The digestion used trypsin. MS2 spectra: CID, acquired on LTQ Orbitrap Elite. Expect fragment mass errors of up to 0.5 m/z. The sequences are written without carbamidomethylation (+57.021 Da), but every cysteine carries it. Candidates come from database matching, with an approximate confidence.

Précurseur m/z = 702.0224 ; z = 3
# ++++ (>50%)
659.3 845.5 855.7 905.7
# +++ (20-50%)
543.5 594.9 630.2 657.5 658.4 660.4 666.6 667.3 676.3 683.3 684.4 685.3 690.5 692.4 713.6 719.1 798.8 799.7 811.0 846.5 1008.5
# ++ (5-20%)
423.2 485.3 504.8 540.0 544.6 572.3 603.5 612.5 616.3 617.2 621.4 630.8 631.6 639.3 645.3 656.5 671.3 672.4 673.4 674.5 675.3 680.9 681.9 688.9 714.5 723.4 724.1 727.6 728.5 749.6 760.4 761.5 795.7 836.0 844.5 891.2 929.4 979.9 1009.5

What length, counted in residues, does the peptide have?
17 residues.

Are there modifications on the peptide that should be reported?
No, none.

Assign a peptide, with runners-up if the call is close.
LTKGDFVTSFYWPWQTK (very strong)

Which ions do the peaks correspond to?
[(659.3, "y5"), (845.5, "y6"), (1008.5, "y7"), (795.7, "y12++"), (761.5, "b7"), (723.4, "b12++"), (660.4, "y5 isotope"), (846.5, "y6 isotope"), (1009.5, "y7 isotope")]

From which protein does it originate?
Prostaglandin reductase 2 (Ptgr2, Q8VDQ1), residues 90 to 106.

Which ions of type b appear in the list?
b7 and b12.

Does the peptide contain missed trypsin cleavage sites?
1 missed: after K3.